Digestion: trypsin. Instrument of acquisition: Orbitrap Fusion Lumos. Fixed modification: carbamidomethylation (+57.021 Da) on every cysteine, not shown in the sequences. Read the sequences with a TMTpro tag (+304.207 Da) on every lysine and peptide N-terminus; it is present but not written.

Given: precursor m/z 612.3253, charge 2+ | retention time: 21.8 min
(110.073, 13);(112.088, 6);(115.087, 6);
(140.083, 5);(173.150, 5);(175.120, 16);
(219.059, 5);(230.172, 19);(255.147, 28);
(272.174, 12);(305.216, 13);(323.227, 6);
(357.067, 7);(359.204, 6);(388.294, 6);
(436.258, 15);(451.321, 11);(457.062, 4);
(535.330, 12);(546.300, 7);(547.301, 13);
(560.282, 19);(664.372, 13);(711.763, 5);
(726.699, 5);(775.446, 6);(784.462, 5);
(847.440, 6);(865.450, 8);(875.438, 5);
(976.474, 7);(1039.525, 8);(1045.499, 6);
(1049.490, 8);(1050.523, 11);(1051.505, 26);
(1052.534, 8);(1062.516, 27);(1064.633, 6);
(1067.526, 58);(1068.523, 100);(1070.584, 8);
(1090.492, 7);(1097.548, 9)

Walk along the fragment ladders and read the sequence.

The precursor at m/z 612.3253 with charge 2+ has a neutral mass of 1222.636 Da.

y series, read from the C-terminus, starting from water plus a proton (19.018):
y1 175.120: +156.102 = R
y2 272.174: +97.054 = P
y3 359.204: +87.030 = S
y5 560.282: +201.078 = a gap consistent with N + S
End of the y ladder to MH+: 663.36 = an open gap

b series | from N-terminus | start H+ (1.007):
b1 436.258: +435.251 = M with the terminal +304.21
b2 535.330: +99.072 = V
b3 664.372: +129.042 = E
b5 865.450: +201.078 = a gap consistent with N + S
From the last b ion to the whole peptide (MH+, less water): 340.18 = an open gap

That gives MVE<gap 201.078>SPR; these steps do not settle the rest.

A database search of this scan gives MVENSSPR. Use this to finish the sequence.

NS accounts for the 201.078 gap (calc. 201.075).
The whole peptide comes to 1222.630 Da, against 1222.636 measured.

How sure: high
Assignments: imm. R-NH3 (112.088), y1 (175.120), y2-NH3 (255.147), y2 (272.174), cleaved tag (305.216), y3 (359.204), b1 (436.258), b2 (535.330), y5 (560.282), b3 (664.372), b5-H2O (847.440), b5 (865.450)